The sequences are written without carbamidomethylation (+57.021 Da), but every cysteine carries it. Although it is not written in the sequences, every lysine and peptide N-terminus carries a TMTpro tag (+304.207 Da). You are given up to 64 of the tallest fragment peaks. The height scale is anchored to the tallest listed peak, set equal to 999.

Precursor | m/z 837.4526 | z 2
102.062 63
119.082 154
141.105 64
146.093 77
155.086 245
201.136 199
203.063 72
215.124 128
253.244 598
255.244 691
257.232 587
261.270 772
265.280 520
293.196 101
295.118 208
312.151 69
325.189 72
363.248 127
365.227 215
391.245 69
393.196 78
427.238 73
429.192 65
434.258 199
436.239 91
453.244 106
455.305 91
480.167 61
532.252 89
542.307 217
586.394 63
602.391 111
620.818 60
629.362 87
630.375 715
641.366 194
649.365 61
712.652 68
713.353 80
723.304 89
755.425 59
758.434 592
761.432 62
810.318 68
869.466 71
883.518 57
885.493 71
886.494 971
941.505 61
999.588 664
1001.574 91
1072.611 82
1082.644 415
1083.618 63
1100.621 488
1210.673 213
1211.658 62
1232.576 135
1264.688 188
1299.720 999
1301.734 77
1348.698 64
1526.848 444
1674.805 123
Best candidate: EPVQQLTQAQVE - 0.99
Molecular formula: C66[13C]7H121N17[15N]2O25
Theoretical neutral mass: 1672.8957 Da
Matched intensity: 42%
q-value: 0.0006
Ion assignments: 434.258 -> b1, 630.375 -> b3, 758.434 -> b4, 886.494 -> b5, 999.588 -> b6, 1100.621 -> b7, 1299.720 -> b9, 1526.848 -> b11, 429.192 -> y4-NH3, 869.466 -> b5-NH3, 1210.673 -> b8-H2O, 1211.658 -> b8-NH3, 602.391 -> a3, 325.189 -> int(PVQ), 453.244 -> int(PVQQ)

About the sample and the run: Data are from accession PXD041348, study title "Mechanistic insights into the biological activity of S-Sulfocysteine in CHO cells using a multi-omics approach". The sample was prepared from Cricetulus griseus. Recorded for this sample: run type: fraction series; strain: CHO-K1 GS; material: cells; extract: tryptic peptides, high pH reversed-phase fraction; fraction: fraction 1. Enzymatic digestion was performed using trypsin. Mass spectrometer used: timsTOF Pro.